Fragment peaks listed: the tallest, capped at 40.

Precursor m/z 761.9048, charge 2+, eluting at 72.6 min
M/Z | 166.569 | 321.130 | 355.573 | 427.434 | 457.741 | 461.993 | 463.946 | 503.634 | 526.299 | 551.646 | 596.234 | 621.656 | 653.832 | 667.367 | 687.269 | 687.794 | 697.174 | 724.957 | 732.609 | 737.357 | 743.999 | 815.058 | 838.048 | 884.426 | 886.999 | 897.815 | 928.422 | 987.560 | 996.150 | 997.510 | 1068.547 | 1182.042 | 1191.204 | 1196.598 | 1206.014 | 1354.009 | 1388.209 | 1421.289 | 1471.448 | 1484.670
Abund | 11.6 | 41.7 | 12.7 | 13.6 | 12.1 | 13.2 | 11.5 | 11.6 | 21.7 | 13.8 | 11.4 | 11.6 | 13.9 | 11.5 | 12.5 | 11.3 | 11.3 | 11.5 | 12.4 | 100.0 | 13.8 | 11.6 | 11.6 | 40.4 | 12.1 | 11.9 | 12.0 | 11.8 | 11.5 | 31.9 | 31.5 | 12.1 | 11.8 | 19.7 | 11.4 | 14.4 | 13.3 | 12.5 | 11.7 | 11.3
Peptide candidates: {"VVQQALFPSNTYR": 0.90}
Modified residues: none
Chemical formula: C69H107N19O20
Calculated mass: 1521.7940 Da
Error: +0.7 ppm
Intensity explained: 38%
Bonds covered: 5 of 12
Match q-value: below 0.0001
Taxon: Chlamydomonas reinhardtii
Neutral mass: 1521.795 Da
Residues the ladder does not order: V1-Q3, P8-R13
Assignments: 526.299 [b5], 653.832 [y11-H2O++], 737.357 [y6], 884.426 [y7], 997.510 [y8], 1068.547 [y9], 1196.598 [y10]

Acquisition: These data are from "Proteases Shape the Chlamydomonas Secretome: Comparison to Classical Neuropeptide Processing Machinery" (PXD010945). The origin of the sample is Chlamydomonas reinhardtii. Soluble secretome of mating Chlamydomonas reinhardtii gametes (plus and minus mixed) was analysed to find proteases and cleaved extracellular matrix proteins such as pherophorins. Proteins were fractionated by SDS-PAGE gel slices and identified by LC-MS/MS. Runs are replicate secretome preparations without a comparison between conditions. Digestion: trypsin. Instrument of acquisition: Orbitrap Fusion.